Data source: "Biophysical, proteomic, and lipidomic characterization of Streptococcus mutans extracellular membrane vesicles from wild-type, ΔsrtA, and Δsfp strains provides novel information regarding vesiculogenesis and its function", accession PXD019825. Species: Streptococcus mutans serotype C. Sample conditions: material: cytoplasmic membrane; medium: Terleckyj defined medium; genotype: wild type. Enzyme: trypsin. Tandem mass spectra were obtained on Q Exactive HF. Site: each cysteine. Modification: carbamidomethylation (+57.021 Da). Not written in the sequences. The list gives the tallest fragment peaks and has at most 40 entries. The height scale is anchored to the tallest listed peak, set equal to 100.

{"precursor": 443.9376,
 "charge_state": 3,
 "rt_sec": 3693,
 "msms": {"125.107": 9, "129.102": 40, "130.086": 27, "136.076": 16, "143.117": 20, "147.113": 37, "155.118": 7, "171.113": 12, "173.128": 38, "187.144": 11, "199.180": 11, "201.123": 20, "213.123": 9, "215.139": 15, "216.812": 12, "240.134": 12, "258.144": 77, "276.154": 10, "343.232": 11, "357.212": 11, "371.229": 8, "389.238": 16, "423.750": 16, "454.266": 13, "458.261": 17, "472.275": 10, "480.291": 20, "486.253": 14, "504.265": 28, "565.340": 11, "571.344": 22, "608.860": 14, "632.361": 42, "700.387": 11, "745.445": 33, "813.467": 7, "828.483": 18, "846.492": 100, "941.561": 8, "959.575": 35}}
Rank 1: LSGLITIKDIEK - 99%
Mods: none | Molecular formula: C60H108N14O19 | Monoisotopic mass: 1328.7915 Da | Precursor mass error: -0.4 ppm | Explained intensity: 85% | Protein match: Inosine-5'-monophosphate dehydrogenase (guaB, A0AAX1K1D5) | Position in protein: 197-208 | Species: Streptococcus mutans | Residues whose order the peaks leave open: none
Ion assignments:
129.10  y1-H2O
130.09  y1-NH3
143.12  int GL-CO
147.11  y1
171.11  int GL
173.13  a2
187.14  int IT-CO
201.12  b2
215.14  int IT
240.13  b3-H2O
258.14  b3
276.15  y2
343.23  a4
357.21  int IKD
371.23  b4
389.24  y3
423.75  y7++
458.26  int TIKD
480.29  y8++
486.25  y4-H2O
504.27  y4
565.34  y10++
608.86  y11++
632.36  y5
745.45  y6
828.48  y7-H2O
846.49  y7
941.56  b9
959.58  y8